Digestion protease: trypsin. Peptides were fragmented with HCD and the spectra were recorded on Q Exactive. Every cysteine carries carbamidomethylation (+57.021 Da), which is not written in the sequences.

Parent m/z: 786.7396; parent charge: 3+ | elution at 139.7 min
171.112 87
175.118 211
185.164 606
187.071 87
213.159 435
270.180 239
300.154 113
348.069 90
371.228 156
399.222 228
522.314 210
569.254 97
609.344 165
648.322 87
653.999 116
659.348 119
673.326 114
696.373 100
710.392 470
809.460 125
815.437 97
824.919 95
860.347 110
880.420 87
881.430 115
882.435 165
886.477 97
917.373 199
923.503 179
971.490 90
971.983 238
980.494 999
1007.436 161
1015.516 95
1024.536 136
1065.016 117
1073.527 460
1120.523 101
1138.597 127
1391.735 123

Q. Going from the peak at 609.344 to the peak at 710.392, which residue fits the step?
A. For a gap of 101.048, the match is threonine (T), with residue mass 101.048.

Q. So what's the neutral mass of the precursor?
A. That works out to 2357.197 Da: (m/z − 1.00728) × 3.

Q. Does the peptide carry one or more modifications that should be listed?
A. Nope.

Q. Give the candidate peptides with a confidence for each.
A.
  VLGEPVDEQGPVNTNVTSPIHR (confidence 0.99)

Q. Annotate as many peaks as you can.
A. [(171.112, "int. LG"), (175.118, "y1+"), (185.164, "a2+"), (187.071, "int. GE"), (213.159, "b2+"), (270.180, "b3+"), (300.154, "int. LGE"), (371.228, "a4+"), (399.222, "b4+"), (522.314, "y4+"), (569.254, "int. PVDEQ"), (609.344, "y5+"), (659.348, "y12-NH3++"), (696.373, "y13++"), (710.392, "y6+"), (809.460, "y7+"), (824.919, "y15++"), (882.435, "y16++"), (923.503, "y8+"), (971.490, "y18-H2O++"), (971.983, "y18-NH3++"), (980.494, "y18++"), (1065.016, "y20-NH3++"), (1073.527, "y20++"), (1138.597, "y10+"), (1391.735, "y13+")]

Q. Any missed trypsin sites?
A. No missed cleavages.